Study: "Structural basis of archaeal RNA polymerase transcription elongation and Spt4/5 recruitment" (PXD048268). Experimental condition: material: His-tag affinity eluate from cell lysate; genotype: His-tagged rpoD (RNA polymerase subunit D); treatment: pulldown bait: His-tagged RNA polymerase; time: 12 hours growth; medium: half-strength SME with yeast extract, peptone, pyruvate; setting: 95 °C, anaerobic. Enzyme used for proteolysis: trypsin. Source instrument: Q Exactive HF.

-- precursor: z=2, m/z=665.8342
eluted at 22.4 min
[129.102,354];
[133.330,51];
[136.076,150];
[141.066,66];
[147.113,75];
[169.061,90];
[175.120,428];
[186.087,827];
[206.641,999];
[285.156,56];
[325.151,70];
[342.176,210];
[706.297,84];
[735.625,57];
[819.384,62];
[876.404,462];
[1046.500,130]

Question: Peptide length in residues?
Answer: Residue count: 13.

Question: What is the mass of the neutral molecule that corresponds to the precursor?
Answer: 1329.654 Da, i.e. (m/z − 1.00728) × 2.

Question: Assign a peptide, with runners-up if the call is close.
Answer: {"ANVGIGINSDNEK": "99%"}

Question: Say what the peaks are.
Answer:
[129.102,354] y1-H2O;
[133.330,51] none;
[136.076,150] none;
[141.066,66] none;
[147.113,75] y1;
[169.061,90] b2-NH3;
[175.120,428] none;
[186.087,827] b2;
[206.641,999] none;
[285.156,56] b3;
[325.151,70] b4-NH3;
[342.176,210] b4;
[706.297,84] y6;
[735.625,57] none;
[819.384,62] y7;
[876.404,462] y8;
[1046.500,130] y10

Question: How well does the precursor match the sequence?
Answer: Error in ppm: +1.0 (calculated m/z 665.8335).

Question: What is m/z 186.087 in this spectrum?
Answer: The ion observed at m/z 186.087 is b2. It represents the first 2 residues (AN), charge 1+.